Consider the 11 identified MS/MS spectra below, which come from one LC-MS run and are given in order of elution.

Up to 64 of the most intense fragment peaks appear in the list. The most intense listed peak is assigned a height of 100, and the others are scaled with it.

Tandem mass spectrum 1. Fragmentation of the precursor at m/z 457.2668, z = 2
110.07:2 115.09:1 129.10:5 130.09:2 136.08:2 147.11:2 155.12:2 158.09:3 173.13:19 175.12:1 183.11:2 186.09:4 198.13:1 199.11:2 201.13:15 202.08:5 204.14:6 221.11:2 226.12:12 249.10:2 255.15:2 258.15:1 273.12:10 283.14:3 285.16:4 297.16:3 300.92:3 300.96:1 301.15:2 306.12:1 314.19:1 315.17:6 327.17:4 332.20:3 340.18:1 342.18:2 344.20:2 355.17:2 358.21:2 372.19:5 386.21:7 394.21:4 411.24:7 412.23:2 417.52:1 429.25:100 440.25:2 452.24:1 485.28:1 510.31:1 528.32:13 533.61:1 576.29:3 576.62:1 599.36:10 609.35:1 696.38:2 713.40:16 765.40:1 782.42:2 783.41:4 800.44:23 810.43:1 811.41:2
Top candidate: ISNAVPQGK 99%
Precursor error: +17.7 ppm; Explained intensity: 84%; Measured neutral mass: 912.519 Da
Annotation:
mz,ion
429.25,y4
800.44,y8
173.13,a2
713.40,y7
201.13,b2
528.32,y5
226.12,int PQ
599.36,y6
273.12,int SNA
411.24,y4-H2O
386.21,b4
315.17,b3
204.14,y2
202.08,int SN
372.19,int SNAV
129.10,y1-H2O
783.41,y8-NH3
186.09,int NA
285.16,int NAV
283.14,int PQG
332.20,y3
158.09,int NA-CO
297.16,b3-H2O
147.11,y1
782.42,y8-H2O
696.38,y7-NH3
130.09,y1-NH3
183.11,b2-H2O
358.21,a4
485.28,b5
198.13,int PQ-CO
314.19,y3-H2O

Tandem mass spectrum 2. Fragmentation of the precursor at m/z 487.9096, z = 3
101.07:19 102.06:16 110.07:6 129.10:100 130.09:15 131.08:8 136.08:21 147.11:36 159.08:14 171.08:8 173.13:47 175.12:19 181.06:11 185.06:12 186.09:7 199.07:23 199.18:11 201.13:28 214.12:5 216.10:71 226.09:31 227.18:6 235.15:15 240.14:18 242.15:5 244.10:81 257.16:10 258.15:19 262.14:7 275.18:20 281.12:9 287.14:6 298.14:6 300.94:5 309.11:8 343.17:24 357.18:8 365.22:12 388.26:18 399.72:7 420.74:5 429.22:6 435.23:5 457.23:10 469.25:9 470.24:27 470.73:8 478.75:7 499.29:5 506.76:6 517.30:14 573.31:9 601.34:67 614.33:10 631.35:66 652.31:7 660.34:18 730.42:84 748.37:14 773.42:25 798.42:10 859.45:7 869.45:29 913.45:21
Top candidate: TGQYVDGSGHVVDK 85% or something unlisted 15%
Precursor error: +11.9 ppm; Explained intensity: 23%; Measured neutral mass: 1460.707 Da
Annotation:
mz,ion
129.10,y1-H2O
147.11,y1
136.08,immonium Y
913.45,y9
101.07,immonium Q
130.09,y1-NH3
159.08,b2
457.23,y9^2+
798.42,y8
131.08,a2
399.72,y8^2+
262.14,y2
506.76,y10^2+
110.07,immonium H
287.14,b3
Further peaks fit a co-eluting peptide: NEVNELQK/2 at m/z 487.26, with b2 244.10, y2 275.18, b3 343.17, y3 388.26, y4 517.30, y5 631.35, y6 730.42

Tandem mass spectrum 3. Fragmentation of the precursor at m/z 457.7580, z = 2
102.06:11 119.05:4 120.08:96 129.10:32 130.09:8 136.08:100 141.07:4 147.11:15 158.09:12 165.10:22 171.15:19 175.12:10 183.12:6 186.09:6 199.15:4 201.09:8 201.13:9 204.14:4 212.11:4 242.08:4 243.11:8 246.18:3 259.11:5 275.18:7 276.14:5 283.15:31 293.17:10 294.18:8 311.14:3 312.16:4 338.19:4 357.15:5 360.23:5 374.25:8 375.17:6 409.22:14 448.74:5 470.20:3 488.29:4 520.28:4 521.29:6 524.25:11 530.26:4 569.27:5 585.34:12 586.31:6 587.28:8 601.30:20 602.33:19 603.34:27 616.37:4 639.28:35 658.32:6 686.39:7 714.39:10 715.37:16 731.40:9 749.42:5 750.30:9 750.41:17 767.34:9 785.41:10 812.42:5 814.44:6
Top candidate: EVTPNLNK 90%
Precursor error: +15.9 ppm; Explained intensity: 15%; Measured neutral mass: 913.501 Da
Annotation:
mz,ion
129.10,y1-H2O
147.11,y1
585.34,y5
102.06,a1
293.17,y5^2+
201.13,a2
374.25,y3
130.09,y1-NH3
686.39,y6
488.29,y4
312.16,b3-H2O
Further peaks fit a co-eluting peptide: FQDDAYR/2 at m/z 457.71, with y1 175.12, b2 276.14, y2 338.19, y3 409.22, y4 524.25, y5 639.28, y6 767.34

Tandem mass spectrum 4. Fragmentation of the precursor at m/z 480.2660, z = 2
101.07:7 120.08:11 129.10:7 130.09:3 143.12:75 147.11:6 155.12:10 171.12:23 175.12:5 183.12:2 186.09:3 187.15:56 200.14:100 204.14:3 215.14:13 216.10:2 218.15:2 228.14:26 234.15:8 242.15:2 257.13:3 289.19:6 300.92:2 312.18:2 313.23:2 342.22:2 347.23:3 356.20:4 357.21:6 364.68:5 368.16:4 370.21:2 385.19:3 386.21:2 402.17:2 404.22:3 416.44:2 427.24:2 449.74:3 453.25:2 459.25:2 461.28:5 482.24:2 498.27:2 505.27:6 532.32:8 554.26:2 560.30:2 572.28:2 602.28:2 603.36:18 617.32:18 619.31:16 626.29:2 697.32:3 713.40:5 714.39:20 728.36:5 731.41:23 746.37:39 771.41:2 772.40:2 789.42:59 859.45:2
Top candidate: AVGLNTDAAK 99%
Precursor error: +9.5 ppm; Explained intensity: 54%; Measured neutral mass: 958.517 Da
Annotation:
mz,ion
200.14,a3
143.12,a2
789.42,y8
228.14,b3
171.12,b2
714.39,y7-H2O
619.31,y6
129.10,y1-H2O
289.19,y3
147.11,y1
505.27,y5
404.22,y4
130.09,y1-NH3
216.10,int NT
602.28,y6-NH3
386.21,y4-H2O
402.17,int NTDA
771.41,y8-H2O
772.40,y8-NH3
218.15,y2

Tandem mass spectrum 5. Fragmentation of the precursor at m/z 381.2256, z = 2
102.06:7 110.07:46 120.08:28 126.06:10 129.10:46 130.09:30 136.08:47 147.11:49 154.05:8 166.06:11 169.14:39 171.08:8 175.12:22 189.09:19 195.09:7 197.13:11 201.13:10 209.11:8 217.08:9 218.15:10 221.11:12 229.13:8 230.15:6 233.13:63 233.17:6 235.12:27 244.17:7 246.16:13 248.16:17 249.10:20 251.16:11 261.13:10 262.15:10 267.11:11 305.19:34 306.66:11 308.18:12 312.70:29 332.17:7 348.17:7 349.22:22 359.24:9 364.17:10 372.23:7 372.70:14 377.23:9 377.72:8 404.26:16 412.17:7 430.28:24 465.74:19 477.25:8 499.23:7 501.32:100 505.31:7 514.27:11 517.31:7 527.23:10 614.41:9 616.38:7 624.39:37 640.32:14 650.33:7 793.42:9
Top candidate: M[+15.9949]IAAIAR 99%
Precursor error: +13.2 ppm; Explained intensity: 26%; Measured neutral mass: 760.437 Da
Annotation:
mz,ion
501.32,y5
233.13,a2
430.28,y4
349.22,p-CH4SO^2+
175.12,y1
246.16,y2
197.13,b2-CH4SO
261.13,b2
614.41,y6
359.24,y3
229.13,y2-NH3
332.17,b3
Further peaks fit a co-eluting peptide: LPHEYPVGTK/3 at m/z 380.88, with y1 147.11, y2 248.16, y3 305.19, y4 404.26, b4 477.25, b5 640.32, y7 793.42

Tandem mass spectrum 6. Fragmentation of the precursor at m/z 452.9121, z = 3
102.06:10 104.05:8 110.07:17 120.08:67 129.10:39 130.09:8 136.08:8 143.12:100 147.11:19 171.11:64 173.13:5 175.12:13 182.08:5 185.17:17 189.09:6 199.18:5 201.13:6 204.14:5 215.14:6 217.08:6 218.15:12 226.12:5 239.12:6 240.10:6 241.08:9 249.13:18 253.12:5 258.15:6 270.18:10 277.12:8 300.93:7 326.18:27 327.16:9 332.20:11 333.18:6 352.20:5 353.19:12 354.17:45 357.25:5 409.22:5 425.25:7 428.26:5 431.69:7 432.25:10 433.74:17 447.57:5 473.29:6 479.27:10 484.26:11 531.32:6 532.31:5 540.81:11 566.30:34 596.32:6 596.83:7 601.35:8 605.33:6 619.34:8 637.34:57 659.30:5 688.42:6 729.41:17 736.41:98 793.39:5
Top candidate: FELTHQQAINR 99%
Precursor error: +14.6 ppm; Explained intensity: 23%; Source protein: 3-oxoacyl-[acyl-carrier protein] reductase (C122C_1417, A0ABM9V6I0); Measured neutral mass: 1355.714 Da
Annotation:
mz,ion
120.08,immonium F
249.13,a2
433.74,y7^2+
110.07,immonium H
729.41,y6
175.12,y1
540.81,y9^2+
484.26,y8^2+
102.06,immonium E
601.35,y5
277.12,b2
596.83,y10-H2O^2+ 13C
596.32,y10-H2O^2+
473.29,y4
605.33,y10^2+
352.20,int LTH

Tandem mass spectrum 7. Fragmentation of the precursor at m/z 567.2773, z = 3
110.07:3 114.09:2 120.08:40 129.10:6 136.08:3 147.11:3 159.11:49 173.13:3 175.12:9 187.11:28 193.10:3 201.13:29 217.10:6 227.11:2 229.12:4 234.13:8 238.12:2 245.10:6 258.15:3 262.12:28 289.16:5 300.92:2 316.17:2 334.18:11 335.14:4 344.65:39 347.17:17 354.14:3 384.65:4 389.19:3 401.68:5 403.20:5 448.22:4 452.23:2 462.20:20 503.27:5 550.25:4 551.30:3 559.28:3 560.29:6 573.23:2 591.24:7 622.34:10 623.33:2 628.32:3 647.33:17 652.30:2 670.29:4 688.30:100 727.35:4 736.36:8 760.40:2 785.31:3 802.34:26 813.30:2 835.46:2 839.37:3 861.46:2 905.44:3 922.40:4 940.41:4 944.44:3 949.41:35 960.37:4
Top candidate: DLSEHEQTLSGPMQK 99%
Precursor error: +12.8 ppm; Explained intensity: 19%; Measured neutral mass: 1698.810 Da
Annotation:
mz,ion
201.13,a2
462.20,b8-NH3^2+
647.33,y6
736.36,y13^2+
129.10,y1-H2O
560.29,y5
503.27,y4
940.41,b8
922.40,b8-H2O
727.35,y13-H2O^2+
229.12,b2
147.11,y1
258.15,y2-NH3
110.07,immonium H
389.19,y3-NH3
839.37,b7
861.46,y8

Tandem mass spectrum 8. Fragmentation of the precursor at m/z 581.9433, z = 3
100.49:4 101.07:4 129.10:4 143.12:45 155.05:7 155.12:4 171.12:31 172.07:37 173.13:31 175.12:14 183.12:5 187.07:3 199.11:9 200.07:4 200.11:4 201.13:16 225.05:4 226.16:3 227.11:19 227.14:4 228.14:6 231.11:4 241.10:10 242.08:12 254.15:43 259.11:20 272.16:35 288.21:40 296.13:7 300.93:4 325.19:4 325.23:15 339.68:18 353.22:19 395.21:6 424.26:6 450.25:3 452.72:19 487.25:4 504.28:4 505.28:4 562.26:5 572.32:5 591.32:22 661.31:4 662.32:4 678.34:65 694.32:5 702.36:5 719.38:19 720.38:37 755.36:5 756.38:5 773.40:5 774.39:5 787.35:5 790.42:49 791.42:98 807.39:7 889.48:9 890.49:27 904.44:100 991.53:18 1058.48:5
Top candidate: VAGETYFM[+15.9949]NQHGFAR 90%
Precursor error: +14.1 ppm; Explained intensity: 12%; Measured neutral mass: 1742.808 Da
Annotation:
mz,ion
143.12,a2
171.12,b2
175.12,y1
228.14,b3
787.35,y13^2+
562.26,y9^2+
694.32,y11^2+
662.32,y11-CH4SO^2+
101.07,immonium Q
450.25,y4
Further peaks fit a co-eluting peptide: GLTVAQSTDLR/2 at m/z 580.82, with b3 272.16, y2 288.21, y4 504.28, y5 591.32, y6 719.38, y7 790.42, y8 889.48

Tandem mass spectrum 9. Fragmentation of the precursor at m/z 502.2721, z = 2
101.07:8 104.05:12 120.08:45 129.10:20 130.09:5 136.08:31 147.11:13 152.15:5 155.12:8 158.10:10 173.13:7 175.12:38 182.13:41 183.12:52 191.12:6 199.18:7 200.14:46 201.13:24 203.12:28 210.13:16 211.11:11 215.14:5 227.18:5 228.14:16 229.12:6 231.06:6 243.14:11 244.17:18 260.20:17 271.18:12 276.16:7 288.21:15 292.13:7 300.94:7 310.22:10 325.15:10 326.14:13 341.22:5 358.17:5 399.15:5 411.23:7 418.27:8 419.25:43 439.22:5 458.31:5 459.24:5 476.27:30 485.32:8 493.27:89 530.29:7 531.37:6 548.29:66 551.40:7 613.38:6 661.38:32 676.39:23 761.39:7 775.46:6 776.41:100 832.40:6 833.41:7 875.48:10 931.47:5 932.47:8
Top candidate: QVDLEMLR 99%
Precursor error: +12.8 ppm; Explained intensity: 54%; Source protein: Uncharacterized protein (C122C_1845, A0A9Q3SYF6); Measured neutral mass: 1002.530 Da
Annotation:
mz,ion
776.41,y6
493.27,p-H2O^2+
548.29,y4
200.14,a2
419.25,y3
175.12,y1
661.38,y5
201.13,int DL-CO
228.14,b2
210.13,b2-H2O
288.21,y2
326.14,b3-NH3
104.05,immonium M
271.18,y2-NH3
243.14,int LE
211.11,b2-NH3
325.15,b3-H2O
875.48,y7
101.07,a1
530.29,y4-H2O
229.12,int DL
358.17,int DLE
439.22,b4-NH3
215.14,int LE-CO

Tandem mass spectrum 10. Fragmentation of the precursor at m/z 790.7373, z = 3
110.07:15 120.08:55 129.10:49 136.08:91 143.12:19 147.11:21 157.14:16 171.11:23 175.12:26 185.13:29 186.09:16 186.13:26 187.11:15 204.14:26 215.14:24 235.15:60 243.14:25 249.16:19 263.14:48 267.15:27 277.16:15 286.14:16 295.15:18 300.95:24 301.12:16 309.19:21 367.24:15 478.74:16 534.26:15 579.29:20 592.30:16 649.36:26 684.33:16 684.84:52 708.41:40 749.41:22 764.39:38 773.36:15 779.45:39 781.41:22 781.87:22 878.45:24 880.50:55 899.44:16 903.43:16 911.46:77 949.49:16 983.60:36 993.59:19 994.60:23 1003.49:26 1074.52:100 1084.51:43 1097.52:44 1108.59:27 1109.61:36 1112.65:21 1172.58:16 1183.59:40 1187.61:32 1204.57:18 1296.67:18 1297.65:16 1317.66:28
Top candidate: KSYTGTFNGQVIYFDSTTGVGK 90%
Precursor error: +15.2 ppm; Explained intensity: 38%; Source protein: dextransucrase (KIJ07_01180, A0ABS7V231); Measured neutral mass: 2369.190 Da
Annotation:
mz,ion
1074.52,y10
136.08,immonium Y
911.46,y9
120.08,immonium F
129.10,y1-H2O
1084.51,b10
1183.59,b11
764.39,y8
1187.61,y11
186.13,y2-H2O
204.14,y2
649.36,y7
147.11,y1
1296.67,b12
478.74,b9^2+
899.44,b8
592.30,b11^2+
187.11,y2-NH3
Further peaks fit a co-eluting peptide: VADGQDLTAGSIIYR/2 at m/z 789.92, with b2 171.11, y1 175.12, b3 286.14, y6 708.41, y7 779.45, y8 880.50

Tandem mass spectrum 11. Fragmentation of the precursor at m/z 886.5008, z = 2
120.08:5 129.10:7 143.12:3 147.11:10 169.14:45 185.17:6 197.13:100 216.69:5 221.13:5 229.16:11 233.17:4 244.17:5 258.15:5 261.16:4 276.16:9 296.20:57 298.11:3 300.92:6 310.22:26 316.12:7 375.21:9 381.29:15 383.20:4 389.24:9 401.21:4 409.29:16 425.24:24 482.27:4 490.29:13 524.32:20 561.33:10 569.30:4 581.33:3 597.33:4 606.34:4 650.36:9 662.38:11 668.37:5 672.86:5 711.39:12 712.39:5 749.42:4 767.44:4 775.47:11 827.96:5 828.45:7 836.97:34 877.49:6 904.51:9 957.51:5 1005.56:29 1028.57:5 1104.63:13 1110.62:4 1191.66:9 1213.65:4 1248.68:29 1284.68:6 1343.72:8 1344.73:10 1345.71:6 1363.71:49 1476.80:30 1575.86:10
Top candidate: VPVIDGSVTELTATLEK 99%
Precursor error: +14.4 ppm; Explained intensity: 81%; Measured neutral mass: 1770.987 Da
Annotation:
mz,ion
197.13,b2
296.20,b3
1363.71,y13
169.14,a2
836.97,y16^2+
1476.80,y14
1248.68,y12
1005.56,y9
310.22,int PVI
425.24,int PVID
524.32,b5
409.29,b4
381.29,a4
490.29,y4
1104.63,y10
662.38,y6
775.47,y7
1575.86,y15
147.11,y1
561.33,y5
1191.66,y11
389.24,y3
650.36,b7-H2O
276.16,y2
904.51,y8
828.45,y16-NH3^2+
129.10,y1-H2O
877.49,p-H2O^2+
1345.71,y13-H2O
668.37,b7
258.15,y2-H2O
827.96,y16-H2O^2+
1110.62,b11
482.27,int PVIDG
767.44,b8
569.30,int PVIDGS
581.33,b6

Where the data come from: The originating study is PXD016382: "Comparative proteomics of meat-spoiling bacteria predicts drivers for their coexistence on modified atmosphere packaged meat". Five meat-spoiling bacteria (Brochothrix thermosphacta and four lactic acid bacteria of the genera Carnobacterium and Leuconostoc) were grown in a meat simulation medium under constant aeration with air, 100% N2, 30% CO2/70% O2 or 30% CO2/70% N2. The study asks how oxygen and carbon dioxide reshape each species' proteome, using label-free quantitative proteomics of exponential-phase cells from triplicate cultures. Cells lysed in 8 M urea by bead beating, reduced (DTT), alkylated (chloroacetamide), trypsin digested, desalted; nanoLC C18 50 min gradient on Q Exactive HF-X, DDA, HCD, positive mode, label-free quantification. Conditions of this sample: material: bacterial cells; medium: meat simulation medium; time: exponential growth phase. Proteins were subjected to digestion with trypsin. Fragmentation was carried out by HCD, with Q Exactive HF-X as the instrument.